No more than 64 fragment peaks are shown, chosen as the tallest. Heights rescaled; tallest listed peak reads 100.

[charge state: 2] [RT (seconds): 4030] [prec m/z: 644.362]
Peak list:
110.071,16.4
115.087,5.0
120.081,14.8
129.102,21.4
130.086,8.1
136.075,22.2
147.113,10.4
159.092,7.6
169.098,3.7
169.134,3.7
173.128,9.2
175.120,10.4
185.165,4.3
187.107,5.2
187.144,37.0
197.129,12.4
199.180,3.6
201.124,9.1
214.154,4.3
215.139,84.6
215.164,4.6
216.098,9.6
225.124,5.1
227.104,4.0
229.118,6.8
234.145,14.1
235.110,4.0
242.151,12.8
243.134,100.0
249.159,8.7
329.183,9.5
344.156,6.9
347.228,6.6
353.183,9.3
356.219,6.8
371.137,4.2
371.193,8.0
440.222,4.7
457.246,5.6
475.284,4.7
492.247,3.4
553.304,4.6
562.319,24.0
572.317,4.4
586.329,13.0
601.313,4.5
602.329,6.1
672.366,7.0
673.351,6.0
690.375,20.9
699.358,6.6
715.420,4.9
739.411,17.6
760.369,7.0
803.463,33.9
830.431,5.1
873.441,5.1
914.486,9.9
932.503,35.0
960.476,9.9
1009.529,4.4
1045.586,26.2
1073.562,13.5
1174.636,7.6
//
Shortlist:
#1 LEIELQSQLSK (0.99)
Mods: none | Elemental formula: C56H98N14O20 | Intensity explained: 63% | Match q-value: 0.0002 | Source protein: Keratin, type I cytoskeletal 9 (KRT9, P35527) | Residues: 380-390 | Neutral mass: 1286.709 Da | Cleavage: one end was not made by the enzyme | Order not fixed by the main ion series: none
Ions assigned: y1-H2O 129.102, y1-NH3 130.086, y1 147.113, int. LS-CO 173.128, int. LS 201.124, int. LQ-CO 214.154, a2 215.139, int. QS 216.098, b2-H2O 225.124, y2 234.145, int. LQ 242.151, b2 243.134, int. LQS 329.183, int. QSQ 344.156, y3 347.228, int. ELQ-H2O 353.183, b3 356.219, int. ELQ 371.193, y4 475.284, y5 562.319, y6-H2O 672.366, y6-NH3 673.351, y6 690.375, y7 803.463, y8-H2O 914.486, y8 932.503, y9 1045.586, y10 1174.636

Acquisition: The analysed material came from Homo sapiens. The peptides result from digestion with trypsin. The spectra were recorded with HCD fragmentation.